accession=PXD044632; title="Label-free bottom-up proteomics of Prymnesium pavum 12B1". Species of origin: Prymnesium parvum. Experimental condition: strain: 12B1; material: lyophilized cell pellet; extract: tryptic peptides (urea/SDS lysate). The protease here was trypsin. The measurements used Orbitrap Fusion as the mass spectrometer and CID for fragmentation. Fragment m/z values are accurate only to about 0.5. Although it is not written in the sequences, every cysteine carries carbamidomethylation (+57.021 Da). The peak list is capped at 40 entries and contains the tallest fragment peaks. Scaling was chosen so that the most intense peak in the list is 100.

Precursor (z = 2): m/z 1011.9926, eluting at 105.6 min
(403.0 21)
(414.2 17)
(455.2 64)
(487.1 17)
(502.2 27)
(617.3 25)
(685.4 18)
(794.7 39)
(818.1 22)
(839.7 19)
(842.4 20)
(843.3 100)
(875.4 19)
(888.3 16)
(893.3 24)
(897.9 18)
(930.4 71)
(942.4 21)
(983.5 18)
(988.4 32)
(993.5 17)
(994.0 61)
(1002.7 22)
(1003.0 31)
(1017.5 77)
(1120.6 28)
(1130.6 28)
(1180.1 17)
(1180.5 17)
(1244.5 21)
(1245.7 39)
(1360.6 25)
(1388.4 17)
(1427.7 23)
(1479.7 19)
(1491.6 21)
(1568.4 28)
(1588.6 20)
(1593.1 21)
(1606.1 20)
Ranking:
#1 IGIFTMDDISSPYQPGGPK | 0.99
Molecular formula: C91H139N21O29S
Monoisotopic mass: 2021.9768 Da
Precursor mass error: -3.1 ppm
Bonds covered: 8 of 18
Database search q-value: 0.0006
Taxon: Prymnesium parvum
Residues the ladder does not order: I1-T5, P12-Q14, P15-K19
Peak annotations: 455.2 = y5, 843.3 = y8, 875.4 = b8-18, 893.3 = b8, 930.4 = y9, 988.4 = b9-18, 1003.0 = p-18^2+, 1017.5 = y10, 1130.6 = y11, 1180.5 = b11, 1245.7 = y12, 1360.6 = y13, 1491.6 = y14